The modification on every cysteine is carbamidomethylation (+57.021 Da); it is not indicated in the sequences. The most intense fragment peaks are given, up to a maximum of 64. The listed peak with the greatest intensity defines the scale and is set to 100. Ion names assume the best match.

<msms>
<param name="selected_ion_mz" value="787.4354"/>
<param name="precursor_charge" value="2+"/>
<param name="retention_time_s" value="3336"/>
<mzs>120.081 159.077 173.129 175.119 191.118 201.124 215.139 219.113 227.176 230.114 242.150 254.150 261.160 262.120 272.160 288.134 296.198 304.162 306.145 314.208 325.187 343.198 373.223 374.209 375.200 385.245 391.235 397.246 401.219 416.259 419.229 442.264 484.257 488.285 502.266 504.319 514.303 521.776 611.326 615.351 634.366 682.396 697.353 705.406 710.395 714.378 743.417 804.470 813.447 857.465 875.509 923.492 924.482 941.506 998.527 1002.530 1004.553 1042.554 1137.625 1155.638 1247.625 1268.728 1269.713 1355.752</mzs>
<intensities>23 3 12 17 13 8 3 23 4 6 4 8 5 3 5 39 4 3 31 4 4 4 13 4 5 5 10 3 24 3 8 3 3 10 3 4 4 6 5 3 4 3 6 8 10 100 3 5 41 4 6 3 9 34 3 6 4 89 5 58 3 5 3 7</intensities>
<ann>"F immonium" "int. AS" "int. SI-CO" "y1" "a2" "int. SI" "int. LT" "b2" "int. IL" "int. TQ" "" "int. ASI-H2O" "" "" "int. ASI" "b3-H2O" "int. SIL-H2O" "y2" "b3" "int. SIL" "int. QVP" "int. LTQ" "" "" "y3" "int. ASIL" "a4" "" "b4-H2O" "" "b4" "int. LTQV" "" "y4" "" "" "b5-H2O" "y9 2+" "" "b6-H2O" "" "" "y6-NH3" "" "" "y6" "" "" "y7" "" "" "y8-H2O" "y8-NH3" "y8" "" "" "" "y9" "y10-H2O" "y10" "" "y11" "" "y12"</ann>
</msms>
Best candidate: FASILTQVPELAER [99%]
Modifications: none
Chemical formula: C71H116N18O22
Cleavages seen: 11 of 13
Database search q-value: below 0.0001
Protein: Aminotransferase (aspC, Q0RRT8)
Position in protein: 217-230
Species: Frankia alni
Measured neutral mass: 1572.856 Da
Residues the ladder does not order: F1-A2, P9-E10

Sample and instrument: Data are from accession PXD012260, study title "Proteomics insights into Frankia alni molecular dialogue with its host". Organism of origin: Frankia alni ACN14a. Conditions of this sample: strain: ACN14a. Proteolysis was carried out with trypsin. Instrument | Q Exactive.